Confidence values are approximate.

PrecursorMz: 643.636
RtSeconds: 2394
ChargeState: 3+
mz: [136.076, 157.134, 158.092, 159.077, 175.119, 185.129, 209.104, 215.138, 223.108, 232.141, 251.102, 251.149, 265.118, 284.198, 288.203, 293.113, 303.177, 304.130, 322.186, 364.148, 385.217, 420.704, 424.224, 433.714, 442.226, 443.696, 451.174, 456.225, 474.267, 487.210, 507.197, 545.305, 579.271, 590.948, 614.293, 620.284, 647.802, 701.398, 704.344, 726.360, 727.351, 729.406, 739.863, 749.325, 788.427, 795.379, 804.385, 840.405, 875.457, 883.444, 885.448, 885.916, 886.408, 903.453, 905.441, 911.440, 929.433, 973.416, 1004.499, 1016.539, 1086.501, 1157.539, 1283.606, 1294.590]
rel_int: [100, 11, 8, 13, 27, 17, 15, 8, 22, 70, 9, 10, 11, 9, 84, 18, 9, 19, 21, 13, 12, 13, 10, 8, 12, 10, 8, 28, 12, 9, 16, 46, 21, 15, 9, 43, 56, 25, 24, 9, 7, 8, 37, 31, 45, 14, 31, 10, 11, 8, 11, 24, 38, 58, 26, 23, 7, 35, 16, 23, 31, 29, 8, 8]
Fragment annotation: {"136.076": "imm(Y)", "157.134": "AL-28 internal", "158.092": "y1-17", "159.077": "b2", "175.119": "y1", "185.129": "AL internal", "209.104": "HA internal", "223.108": "SY-28 internal", "232.141": "y2", "251.102": "SY internal", "251.149": "LH internal", "265.118": "YE-28 internal", "293.113": "YE internal", "304.130": "b3-18", "322.186": "ALH internal", "364.148": "YEA internal", "443.696": "y7^2+", "487.210": "y8^2+", "507.197": "y4", "579.271": "y10^2+", "590.948": "y15^3+", "620.284": "y5", "647.802": "y11^2+", "704.344": "y12^2+", "739.863": "y13^2+", "749.325": "y6", "795.379": "y14-18^2+", "804.385": "y14^2+", "885.916": "y15^2+", "929.433": "y16^2+", "973.416": "y8", "1086.501": "y9", "1157.539": "y10", "1294.590": "y11"}
Best hit: ASYEALHALSHELC[Carbamidomethyl]DGR
Chance of being right: 99%
Other candidates: none
Mods: carbamidomethylation on C14
Theoretical neutral mass: 1927.8847 Da
Bonds covered: 15 of 16
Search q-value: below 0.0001
Source protein: Acetoin utilization protein AcuC (acuC, Q0RDY9)
Neutral mass: 1927.886 Da
Apparently also in the isolation window: LDRPPM[Oxidation]NALDSGVAADLR/3 at m/z 643.00, with y2 288.203, b3 385.217, y4 474.267, y5 545.305, y7 701.398, b6 726.360, y8 788.427, b7 840.405, y9 903.453, b8 911.440, y10 1016.539, b12 1283.606

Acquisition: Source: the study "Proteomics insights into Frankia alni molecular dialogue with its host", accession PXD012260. This one is from Frankia alni ACN14a. Experimental condition: strain: ACN14a. Proteolytic enzyme: trypsin. For these measurements the instrument was Q Exactive.